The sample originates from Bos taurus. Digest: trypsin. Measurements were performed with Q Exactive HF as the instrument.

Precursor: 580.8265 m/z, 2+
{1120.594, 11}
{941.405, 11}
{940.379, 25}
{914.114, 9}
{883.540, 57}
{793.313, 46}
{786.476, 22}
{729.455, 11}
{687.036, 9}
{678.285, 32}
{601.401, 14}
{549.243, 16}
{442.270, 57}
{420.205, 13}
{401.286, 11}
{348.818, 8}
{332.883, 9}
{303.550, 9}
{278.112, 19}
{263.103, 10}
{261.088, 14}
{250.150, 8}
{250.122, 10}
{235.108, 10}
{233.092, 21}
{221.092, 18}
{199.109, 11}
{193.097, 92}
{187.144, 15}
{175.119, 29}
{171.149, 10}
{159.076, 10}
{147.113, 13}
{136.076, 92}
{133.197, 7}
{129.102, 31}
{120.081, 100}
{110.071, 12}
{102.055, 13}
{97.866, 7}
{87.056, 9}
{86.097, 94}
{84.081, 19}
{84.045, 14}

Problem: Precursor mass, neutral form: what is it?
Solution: From (m/z − 1.00728) × 2 we get 1159.638 Da.

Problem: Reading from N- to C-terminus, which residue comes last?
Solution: It is arginine (R).

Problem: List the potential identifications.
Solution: YNPGQSIILR
Estimated confidence: 99%

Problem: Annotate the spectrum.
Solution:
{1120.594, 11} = n/a
{941.405, 11} = n/a
{940.379, 25} = n/a
{914.114, 9} = n/a
{883.540, 57} = y8
{793.313, 46} = n/a
{786.476, 22} = y7
{729.455, 11} = y6
{687.036, 9} = n/a
{678.285, 32} = n/a
{601.401, 14} = y5
{549.243, 16} = n/a
{442.270, 57} = y8(2+)
{420.205, 13} = n/a
{401.286, 11} = y3
{348.818, 8} = n/a
{332.883, 9} = n/a
{303.550, 9} = n/a
{278.112, 19} = b2
{263.103, 10} = n/a
{261.088, 14} = b2-17
{250.150, 8} = n/a
{250.122, 10} = a2
{235.108, 10} = n/a
{233.092, 21} = n/a
{221.092, 18} = n/a
{199.109, 11} = n/a
{193.097, 92} = n/a
{187.144, 15} = n/a
{175.119, 29} = y1
{171.149, 10} = n/a
{159.076, 10} = n/a
{147.113, 13} = n/a
{136.076, 92} = Y immonium
{133.197, 7} = n/a
{129.102, 31} = n/a
{120.081, 100} = n/a
{110.071, 12} = n/a
{102.055, 13} = n/a
{97.866, 7} = n/a
{87.056, 9} = N immonium
{86.097, 94} = L/I immonium
{84.081, 19} = n/a
{84.045, 14} = Q-17 immonium
Likely also present: GYFDEEMNR [z=2] - b2 221.092, y4 549.243, y5 678.285, y6 793.313, y7 940.379